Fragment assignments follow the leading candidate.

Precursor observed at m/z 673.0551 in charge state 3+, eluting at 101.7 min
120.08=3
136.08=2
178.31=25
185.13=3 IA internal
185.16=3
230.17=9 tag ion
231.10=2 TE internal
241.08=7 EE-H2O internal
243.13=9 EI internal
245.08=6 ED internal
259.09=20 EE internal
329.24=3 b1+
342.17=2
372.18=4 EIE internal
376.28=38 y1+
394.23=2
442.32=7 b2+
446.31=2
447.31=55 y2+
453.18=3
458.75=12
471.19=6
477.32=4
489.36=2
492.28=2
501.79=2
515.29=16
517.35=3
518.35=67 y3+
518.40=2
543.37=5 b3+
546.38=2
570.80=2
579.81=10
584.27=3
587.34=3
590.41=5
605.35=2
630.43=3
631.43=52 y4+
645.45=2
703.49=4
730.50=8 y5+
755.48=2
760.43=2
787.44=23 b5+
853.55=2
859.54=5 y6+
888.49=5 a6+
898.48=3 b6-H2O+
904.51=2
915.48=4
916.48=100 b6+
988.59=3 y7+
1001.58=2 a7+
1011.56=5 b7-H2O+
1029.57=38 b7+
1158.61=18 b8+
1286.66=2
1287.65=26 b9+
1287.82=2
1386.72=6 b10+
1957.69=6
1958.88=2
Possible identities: {"[TMT6plex]-VLTEDEIEEVIAAK[TMT6plex]": "99%"}
Monoisotopic mass: 2016.1396 Da
Mass error: +1.9 ppm
Backbone bonds with an ion: 12 of 13
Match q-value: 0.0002
Precursor neutral mass: 2016.143 Da
Order taken from the database: E4-D5

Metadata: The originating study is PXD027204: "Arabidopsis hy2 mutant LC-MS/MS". Source species: Arabidopsis thaliana. Conditions of this sample: strain: Col-4; material: seedlings; genotype: wild type; medium: half-strength Murashige and Skoog, 1% sucrose, agar; fraction: 5. Proteolysis: trypsin. Precursors were fragmented using HCD; instrument: Orbitrap Fusion Lumos.